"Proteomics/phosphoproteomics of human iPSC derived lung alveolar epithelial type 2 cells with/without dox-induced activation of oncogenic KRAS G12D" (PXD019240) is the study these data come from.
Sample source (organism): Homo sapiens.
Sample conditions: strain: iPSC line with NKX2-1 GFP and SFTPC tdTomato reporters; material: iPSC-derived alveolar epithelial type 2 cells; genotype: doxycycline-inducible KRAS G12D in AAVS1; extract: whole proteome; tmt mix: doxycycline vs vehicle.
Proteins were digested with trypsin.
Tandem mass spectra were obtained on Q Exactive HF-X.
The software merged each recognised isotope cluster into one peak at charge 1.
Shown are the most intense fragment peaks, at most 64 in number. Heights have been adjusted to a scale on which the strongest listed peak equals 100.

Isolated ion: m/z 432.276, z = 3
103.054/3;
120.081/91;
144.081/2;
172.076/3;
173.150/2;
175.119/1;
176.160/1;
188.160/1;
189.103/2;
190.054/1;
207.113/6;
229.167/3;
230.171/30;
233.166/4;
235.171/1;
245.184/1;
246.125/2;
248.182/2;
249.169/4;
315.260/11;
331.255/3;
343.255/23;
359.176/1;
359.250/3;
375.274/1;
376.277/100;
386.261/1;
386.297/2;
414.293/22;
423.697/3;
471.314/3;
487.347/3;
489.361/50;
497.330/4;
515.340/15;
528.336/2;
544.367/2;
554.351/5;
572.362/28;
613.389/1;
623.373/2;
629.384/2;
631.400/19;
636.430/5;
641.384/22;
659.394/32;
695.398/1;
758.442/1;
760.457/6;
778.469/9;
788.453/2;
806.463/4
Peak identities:
* 376.277 = y1
* 489.361 = y2
* 245.184 = y2 2+
* 636.430 = y3
* 343.255 = b1
* 414.293 = b2
* 515.340 = b3
* 572.362 = b4
* 659.394 = b5
* 806.463 = b6
* 359.250 = y1-NH3
* 497.330 = b3-H2O
* 554.351 = b4-H2O
* 641.384 = b5-H2O
* 788.453 = b6-H2O
* 315.260 = a1
* 386.297 = a2
* 487.347 = a3
* 544.367 = a4
* 631.400 = a5
* 778.469 = a6
* 120.081 = immonium F
* 230.171 = whole tag
Best match: [TMT6plex]-IATGSFLK[TMT6plex]
Confidence in the match: near certain, 99%
Other contenders: none
Calculated monoisotopic mass: 1293.8062 Da
Species: Homo sapiens
Residues the ladder does not order: none